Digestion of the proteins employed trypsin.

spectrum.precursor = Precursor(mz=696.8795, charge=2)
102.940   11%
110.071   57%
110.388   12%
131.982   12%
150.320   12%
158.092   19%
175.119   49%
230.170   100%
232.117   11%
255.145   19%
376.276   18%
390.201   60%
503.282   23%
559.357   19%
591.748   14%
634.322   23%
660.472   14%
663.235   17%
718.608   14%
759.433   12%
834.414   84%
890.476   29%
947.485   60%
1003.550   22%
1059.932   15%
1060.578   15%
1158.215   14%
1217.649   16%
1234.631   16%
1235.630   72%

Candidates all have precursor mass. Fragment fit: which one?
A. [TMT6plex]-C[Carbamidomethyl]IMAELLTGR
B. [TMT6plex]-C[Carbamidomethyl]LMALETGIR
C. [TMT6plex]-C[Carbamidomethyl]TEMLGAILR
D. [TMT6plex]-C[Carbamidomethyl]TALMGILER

A fits best.

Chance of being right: 0.99
Peak labels: tag ion (230.17); b5 (834.41); b1 (390.20); b6 (947.49); y1 (175.12); y8 (890.48); b3 (634.32); b2 (503.28); y9 (1003.55); y1-17 (158.09); y5 (559.36); b7 (1060.58); y7 (759.43)